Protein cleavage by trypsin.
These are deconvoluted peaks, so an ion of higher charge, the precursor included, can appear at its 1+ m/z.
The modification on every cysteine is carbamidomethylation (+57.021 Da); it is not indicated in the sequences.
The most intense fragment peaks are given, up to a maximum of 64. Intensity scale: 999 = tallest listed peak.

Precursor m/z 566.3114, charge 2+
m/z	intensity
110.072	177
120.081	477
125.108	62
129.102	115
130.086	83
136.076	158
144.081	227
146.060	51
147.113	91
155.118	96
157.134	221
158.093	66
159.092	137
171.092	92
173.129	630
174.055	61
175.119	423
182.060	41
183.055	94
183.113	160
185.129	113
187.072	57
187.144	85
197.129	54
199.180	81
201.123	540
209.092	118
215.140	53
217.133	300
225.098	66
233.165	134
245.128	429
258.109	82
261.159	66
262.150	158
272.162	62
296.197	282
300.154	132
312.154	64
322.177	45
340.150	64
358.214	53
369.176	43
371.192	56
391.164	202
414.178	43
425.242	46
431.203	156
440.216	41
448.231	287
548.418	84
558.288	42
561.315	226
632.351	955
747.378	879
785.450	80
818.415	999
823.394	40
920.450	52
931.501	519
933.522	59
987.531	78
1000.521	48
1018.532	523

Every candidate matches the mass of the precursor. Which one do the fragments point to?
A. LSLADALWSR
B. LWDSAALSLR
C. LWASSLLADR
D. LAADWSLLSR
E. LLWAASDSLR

A - LSLADALWSR.

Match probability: 99%
Peak labels:
ion	m/z
y7	818.415
y5	632.351
y6	747.378
a2	173.129
b2	201.123
y9	1018.532
y8	931.501
y1	175.119
y3	448.231
b3-H2O	296.197
y4	561.315
int(LA-CO)	157.134
b2-H2O	183.113
y2	262.150
y3-NH3	431.203
W immonium	159.092
int(LAD)	300.154
int(LA)	185.129
int(ADA)	258.109
y1-NH3	158.093
int(SLA)	272.162
int(AD)	187.072
int(LADA)	371.192
y9-H2O	1000.521